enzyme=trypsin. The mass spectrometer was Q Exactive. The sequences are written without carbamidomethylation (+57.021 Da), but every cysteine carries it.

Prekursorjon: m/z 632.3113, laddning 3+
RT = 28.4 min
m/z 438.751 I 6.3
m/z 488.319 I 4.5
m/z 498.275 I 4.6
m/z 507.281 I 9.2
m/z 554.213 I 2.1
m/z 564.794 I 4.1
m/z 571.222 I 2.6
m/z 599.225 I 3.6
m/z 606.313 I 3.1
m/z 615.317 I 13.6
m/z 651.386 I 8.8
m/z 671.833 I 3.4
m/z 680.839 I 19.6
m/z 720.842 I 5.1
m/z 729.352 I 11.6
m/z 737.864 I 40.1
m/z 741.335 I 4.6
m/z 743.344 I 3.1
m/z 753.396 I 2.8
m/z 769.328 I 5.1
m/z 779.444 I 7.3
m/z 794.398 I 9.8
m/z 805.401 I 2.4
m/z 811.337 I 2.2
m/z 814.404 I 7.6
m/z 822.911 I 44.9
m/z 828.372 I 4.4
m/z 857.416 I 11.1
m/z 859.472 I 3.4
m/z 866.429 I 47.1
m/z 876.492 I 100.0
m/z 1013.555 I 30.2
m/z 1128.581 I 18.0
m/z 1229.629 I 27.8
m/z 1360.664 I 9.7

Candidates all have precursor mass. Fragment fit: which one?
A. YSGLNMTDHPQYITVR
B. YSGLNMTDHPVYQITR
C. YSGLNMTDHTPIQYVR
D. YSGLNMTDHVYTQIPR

The answer is A, YSGLNMTDHPQYITVR.

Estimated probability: 0.99
Peak assignments: [(438.751, "y7++"), (488.319, "y4"), (498.275, "y8-H2O++"), (507.281, "y8++"), (564.794, "y9++"), (606.313, "y10-H2O++"), (615.317, "y10++"), (651.386, "y5"), (671.833, "y11-H2O++"), (680.839, "y11++"), (729.352, "y12-NH3++"), (737.864, "y12++"), (779.444, "y6"), (794.398, "y13++"), (814.404, "y14-NH3++"), (822.911, "y14++"), (857.416, "y15-H2O++"), (859.472, "y7-NH3"), (866.429, "y15++"), (876.492, "y7"), (1013.555, "y8"), (1128.581, "y9"), (1229.629, "y10"), (1360.664, "y11")]